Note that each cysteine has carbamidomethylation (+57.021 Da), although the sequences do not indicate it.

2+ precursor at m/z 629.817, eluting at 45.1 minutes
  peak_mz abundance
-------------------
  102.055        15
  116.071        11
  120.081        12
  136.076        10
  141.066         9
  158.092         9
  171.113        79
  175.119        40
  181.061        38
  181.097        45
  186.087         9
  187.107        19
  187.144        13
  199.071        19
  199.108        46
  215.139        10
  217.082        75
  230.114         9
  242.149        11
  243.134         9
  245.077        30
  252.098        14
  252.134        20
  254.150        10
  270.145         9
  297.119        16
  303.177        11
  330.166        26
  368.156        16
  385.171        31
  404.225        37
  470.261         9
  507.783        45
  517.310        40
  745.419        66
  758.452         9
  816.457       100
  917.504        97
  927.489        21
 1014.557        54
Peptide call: DEPTADLLTQR - 99%
Modified residues: none
Monoisotopic mass: 1257.6201 Da
Bond coverage: 8 of 10
Observed mass: 1257.619 Da
Order not shown by the fragments: D1-E2, D6-L7
Labelled peaks: y7 (816.457); y8 (917.504); internal PT-CO (171.113); a2 (217.082); y6 (745.419); y9 (1014.557); internal PT (199.108); internal PT-H2O (181.097); y9 2+ (507.783); y4 (517.310); y1 (175.119); y3 (404.225); internal PTAD (385.171); b2 (245.077); internal PTA-H2O (252.134); immonium E (102.055); internal LT-CO (187.144); y2 (303.177); internal LT (215.139); y1-NH3 (158.092); internal TQ (230.114); internal PTA (270.145)

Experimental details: The sample analysed here came from Synechococcus elongatus PCC 7942 = FACHB-805. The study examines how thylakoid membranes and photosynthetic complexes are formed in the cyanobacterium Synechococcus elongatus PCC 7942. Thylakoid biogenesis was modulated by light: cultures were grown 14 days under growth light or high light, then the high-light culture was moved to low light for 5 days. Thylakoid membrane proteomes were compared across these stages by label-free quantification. Isolated thylakoid membranes digested in-solution with trypsin (Rapigest, ammonium bicarbonate), C18 StageTip desalting; nanoLC-MS/MS on a Q Exactive in data-dependent top-10 mode; label-free quantification in Progenesis QI. Recorded for this sample: strain: PCC 7942; material: isolated thylakoid membranes; genotype: wild type; medium: BG11; treatment: growth light (40 µmol photons m-2 s-1); time: 14 days. Digestion was done with trypsin. Acquired on Q Exactive.